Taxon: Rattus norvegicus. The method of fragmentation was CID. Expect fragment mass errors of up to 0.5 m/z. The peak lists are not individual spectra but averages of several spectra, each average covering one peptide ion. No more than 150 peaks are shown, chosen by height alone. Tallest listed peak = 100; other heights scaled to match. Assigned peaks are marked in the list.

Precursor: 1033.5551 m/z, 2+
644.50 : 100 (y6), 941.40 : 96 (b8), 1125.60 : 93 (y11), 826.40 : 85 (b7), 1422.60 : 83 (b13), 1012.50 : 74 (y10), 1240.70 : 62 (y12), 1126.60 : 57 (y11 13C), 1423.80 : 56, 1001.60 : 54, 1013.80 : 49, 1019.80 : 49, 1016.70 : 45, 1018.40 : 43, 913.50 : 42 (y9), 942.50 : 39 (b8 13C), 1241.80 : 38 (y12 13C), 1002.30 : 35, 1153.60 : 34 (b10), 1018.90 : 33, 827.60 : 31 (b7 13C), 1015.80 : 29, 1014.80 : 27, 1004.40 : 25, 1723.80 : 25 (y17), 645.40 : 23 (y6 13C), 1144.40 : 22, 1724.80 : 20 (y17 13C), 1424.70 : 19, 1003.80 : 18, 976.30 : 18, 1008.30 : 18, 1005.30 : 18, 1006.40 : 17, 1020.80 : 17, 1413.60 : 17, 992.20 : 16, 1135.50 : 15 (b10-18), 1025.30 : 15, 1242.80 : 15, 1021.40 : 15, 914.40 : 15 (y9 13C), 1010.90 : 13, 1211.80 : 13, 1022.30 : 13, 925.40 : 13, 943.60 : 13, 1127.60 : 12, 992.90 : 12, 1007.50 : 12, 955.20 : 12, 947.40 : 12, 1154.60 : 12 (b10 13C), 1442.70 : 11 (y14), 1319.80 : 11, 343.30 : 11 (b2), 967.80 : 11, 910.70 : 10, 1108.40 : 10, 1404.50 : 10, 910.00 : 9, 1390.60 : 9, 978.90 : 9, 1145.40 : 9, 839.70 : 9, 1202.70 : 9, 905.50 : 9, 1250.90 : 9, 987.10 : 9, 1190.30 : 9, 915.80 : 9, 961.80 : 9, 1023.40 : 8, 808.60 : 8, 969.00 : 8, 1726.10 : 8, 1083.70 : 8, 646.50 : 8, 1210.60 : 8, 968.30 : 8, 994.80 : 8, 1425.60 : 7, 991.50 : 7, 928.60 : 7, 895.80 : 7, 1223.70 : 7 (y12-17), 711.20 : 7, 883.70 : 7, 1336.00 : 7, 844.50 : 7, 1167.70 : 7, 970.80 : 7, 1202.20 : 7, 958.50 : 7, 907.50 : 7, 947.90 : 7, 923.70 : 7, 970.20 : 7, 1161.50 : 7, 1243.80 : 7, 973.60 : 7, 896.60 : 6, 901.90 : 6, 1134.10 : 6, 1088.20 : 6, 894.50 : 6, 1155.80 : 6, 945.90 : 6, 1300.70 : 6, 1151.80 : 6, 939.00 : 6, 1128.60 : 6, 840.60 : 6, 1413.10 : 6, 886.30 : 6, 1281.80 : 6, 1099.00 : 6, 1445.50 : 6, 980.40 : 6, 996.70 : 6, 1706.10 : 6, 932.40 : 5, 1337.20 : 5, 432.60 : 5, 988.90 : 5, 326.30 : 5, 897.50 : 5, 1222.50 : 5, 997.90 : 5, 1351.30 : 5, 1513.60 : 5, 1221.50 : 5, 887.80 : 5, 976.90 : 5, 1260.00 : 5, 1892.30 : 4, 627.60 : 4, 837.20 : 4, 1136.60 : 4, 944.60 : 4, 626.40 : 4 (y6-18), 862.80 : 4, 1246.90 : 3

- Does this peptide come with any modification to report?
  The answer is no.

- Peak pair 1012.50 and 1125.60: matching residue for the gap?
  Peak-to-peak difference 113.10; matches leucine or isoleucine (L/I), residue mass 113.08.

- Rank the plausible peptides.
  WRPIASDDIVPGDIVSIGR
Confidence: firm
Other candidates: none found